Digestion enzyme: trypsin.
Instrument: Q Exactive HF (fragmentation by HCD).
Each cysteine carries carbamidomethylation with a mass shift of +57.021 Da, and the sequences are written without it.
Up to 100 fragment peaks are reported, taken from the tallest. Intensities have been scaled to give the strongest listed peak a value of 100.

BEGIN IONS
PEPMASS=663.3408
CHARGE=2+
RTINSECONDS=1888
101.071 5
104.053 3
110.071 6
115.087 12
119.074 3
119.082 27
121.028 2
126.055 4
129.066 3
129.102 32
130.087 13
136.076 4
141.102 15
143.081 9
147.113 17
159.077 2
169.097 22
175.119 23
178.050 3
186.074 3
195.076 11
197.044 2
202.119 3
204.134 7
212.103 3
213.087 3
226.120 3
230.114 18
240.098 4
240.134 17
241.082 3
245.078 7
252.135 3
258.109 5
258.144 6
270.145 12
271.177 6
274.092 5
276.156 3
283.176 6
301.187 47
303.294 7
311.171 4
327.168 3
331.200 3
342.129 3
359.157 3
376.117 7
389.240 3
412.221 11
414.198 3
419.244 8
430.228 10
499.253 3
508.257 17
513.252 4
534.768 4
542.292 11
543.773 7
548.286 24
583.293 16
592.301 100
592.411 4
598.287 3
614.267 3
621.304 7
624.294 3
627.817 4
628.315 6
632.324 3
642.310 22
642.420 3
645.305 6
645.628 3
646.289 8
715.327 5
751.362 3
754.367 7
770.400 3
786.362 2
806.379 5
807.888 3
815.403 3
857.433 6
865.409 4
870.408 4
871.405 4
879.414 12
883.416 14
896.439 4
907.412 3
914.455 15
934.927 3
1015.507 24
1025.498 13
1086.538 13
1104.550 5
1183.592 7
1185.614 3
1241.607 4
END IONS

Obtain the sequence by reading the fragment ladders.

The precursor ion (m/z 663.3408, charge 2+) has a neutral mass of 1324.667 Da.

From a start of water plus a proton (19.018), the y ions read from the C-terminal end:
y1 147.113: +128.095 = K
y2 204.134: +57.021 = G
y3 301.187: +97.053 = P
y4 430.228: +129.041 = E
y6 642.310: +212.082 = a gap that could be D + P
y7 770.400: +128.090 = K
y8 857.433: +87.033 = S
y9 914.455: +57.022 = G
y10 1015.507: +101.052 = T
y11 1086.538: +71.031 = A
y12 1183.592: +97.054 = P
From the final y ion to the whole peptide (MH+): 142.08 = a gap consistent with A + A

The b ladder begins at 1.007 (a proton) and is read from the N-terminus:
b2 143.081: +142.074 = a gap consistent with A + A
b3 240.134: +97.053 = P
b4 311.171: +71.037 = A
b5 412.221: +101.050 = T
b ion 896.439: +484.218 = an open gap
b ion 1025.498: +129.059 = E
From the end of the b ladder to the whole peptide (MH+, less water): 282.17 = an open gap

Combined: <142.074>PATGSK<212.082>EPGK. These steps give only the mass of each gap.

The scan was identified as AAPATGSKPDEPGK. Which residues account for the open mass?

AA accounts for the 142.074 gap (calc. 142.074).
PD accounts for the 212.082 gap (calc. 212.080).
The peptide's calculated mass is 1324.662 Da.

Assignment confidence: very high
Interpreted peaks:
115.087  a2
129.102  y1-H2O
130.087  y1-NH3
141.102  int. AP-CO
143.081  b2
147.113  y1
159.077  int. TG
169.097  int. AP
204.134  y2
212.103  int. ATG-H2O
213.087  int. PD
230.114  int. ATG
240.134  b3
245.078  int. DE
252.135  int. PAT-H2O
270.145  int. PAT
283.176  y3-H2O
301.187  y3
311.171  b4
327.168  int. PATG
342.129  int. PDE
412.221  b5
414.198  int. PATGS
430.228  y4
499.253  y10-H2O^2+
508.257  y10^2+
513.252  b11^2+
534.768  y11-H2O^2+
542.292  int. PATGSK
543.773  y11^2+
583.293  y12-H2O^2+
592.301  y12^2+
624.294  y6-H2O
627.817  y13^2+
628.315  y13^2+ M+1
642.310  y6
770.400  y7
857.433  y8
879.414  b10-NH3
896.439  b10
914.455  y9
1015.507  y10
1025.498  b11
1086.538  y11
1183.592  y12